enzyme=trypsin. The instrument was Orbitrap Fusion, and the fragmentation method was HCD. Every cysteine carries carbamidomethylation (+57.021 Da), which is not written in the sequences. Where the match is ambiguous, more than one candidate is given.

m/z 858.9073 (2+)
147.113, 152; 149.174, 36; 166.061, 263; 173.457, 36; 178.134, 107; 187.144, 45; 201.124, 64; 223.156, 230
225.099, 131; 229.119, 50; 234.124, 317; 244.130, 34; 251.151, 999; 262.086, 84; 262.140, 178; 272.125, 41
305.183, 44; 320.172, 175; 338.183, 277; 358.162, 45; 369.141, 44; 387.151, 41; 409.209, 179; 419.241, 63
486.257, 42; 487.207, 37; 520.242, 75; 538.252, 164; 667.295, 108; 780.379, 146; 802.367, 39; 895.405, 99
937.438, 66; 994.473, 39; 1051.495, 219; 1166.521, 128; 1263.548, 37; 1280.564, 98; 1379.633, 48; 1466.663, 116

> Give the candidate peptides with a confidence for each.
LHSVNN[+0.9840]GVDLEEFDK
ID confidence: very high
Competing matches: none close

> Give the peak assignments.
  251.151 b2
  338.183 b3
  223.156 a2
  1051.495 y9
  409.209 y3
  262.140 y2
  320.172 b3-H2O
  538.252 y4
  147.113 y1
  780.379 y6
  225.099 int HS
  1166.521 y10
  1466.663 y13
  667.295 y5
  895.405 y7
  1280.564 y11
  520.242 y4-H2O
  937.438 b9
  201.124 int DL-CO
  419.241 b4-H2O
  229.119 int DL
  1379.633 y12
  358.162 int DLE
  387.151 int N[+0.9840]GVD
  272.125 int N[+0.9840]GV
  802.367 y14(2+)
  994.473 y8
  1263.548 y11-NH3
  487.207 int DLEE
  244.130 y2-H2O